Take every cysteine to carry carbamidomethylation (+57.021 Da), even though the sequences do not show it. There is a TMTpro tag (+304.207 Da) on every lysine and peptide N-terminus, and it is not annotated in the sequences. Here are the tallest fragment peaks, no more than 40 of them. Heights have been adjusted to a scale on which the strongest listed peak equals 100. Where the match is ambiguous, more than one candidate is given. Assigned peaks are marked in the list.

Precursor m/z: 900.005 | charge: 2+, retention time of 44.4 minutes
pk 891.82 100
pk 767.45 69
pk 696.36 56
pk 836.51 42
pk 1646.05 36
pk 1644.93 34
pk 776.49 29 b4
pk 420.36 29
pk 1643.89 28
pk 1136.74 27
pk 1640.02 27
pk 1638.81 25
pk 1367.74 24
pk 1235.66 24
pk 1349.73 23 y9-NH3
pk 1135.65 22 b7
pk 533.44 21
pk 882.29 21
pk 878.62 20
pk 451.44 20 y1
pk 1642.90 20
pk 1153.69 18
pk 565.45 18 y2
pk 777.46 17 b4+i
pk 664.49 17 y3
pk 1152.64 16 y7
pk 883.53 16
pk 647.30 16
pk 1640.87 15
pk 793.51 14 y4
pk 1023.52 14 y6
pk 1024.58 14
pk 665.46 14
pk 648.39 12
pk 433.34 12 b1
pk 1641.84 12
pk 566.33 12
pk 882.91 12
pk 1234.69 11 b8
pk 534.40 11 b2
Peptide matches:
1) QTIETEEVNK: 99%
Formula: C65[13C]14H133N15[15N]4O27; Calculated monoisotopic mass: 1797.9969 Da; Source protein: Rho GTPase-activating protein 4 (ARHGAP4, P98171); Residues: 372-381; Organism: Homo sapiens; Order taken from the database: T5-E6

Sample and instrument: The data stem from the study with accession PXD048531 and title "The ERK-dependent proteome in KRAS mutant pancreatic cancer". In terms of species, the sample is from Homo sapiens. The sample: material: cultured cells; health: pancreatic ductal adenocarcinoma (KRAS mutant); extract: total peptides (global proteome); multiplexed conditions: SCH772984 1 uM vs vehicle (DMSO), 1 h and 24 h; fraction: 8. Digestion enzyme: trypsin. The peptide ions were fragmented by CID; the mass spectrometer was Orbitrap Fusion Lumos. Expect fragment mass errors of up to 0.5 m/z.